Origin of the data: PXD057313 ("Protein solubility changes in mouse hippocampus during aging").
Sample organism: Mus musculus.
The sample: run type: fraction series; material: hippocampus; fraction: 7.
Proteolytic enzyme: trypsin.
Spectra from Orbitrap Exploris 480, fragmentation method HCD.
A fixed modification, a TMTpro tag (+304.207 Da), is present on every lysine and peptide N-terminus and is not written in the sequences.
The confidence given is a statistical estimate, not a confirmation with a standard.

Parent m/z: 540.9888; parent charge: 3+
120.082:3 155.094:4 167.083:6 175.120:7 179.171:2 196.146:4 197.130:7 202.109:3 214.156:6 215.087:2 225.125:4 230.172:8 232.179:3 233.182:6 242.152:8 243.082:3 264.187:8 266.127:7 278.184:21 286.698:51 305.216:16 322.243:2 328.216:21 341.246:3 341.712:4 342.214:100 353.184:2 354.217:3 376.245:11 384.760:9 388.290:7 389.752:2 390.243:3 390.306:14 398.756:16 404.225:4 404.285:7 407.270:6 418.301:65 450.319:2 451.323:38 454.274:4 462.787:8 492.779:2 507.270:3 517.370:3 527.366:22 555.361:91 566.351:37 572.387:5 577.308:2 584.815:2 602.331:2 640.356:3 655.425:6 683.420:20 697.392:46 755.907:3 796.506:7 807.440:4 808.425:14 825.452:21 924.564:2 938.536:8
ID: LHQLQMDK
Estimated probability: 0.99
Modified residues: only the fixed ones
Calculated monoisotopic mass: 1619.9314 Da
Precursor error: +8.1 ppm
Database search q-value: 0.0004
Protein: Nesprin-1 (Syne1, Q6ZWR6)
Species: Mus musculus
Stretches of unproven order: none
Annotated peaks: {"451.323": "y1 +K", "566.351": "y2 +D", "697.392": "y3 +M", "825.452": "y4 +Q", "938.536": "y5 +L", "602.331": "y7^2+ +HQ", "418.301": "b1 +L", "555.361": "b2 +H", "278.184": "b2^2+", "683.420": "b3 +Q", "342.214": "b3^2+", "796.506": "b4 +L", "398.756": "b4^2+", "924.564": "b5 +Q", "462.787": "b5^2+", "807.440": "y4-H2O", "808.425": "y4-NH3", "404.225": "y4-H2O^2+", "389.752": "b4-H2O^2+", "390.243": "b4-NH3^2+", "454.274": "b5-NH3^2+", "577.308": "b7-NH3^2+", "390.306": "a1", "527.366": "a2", "655.425": "a3", "214.156": "int. QL-CO", "242.152": "int. QL", "266.127": "int. HQ", "507.270": "int. HQLQ", "305.216": "whole tag"}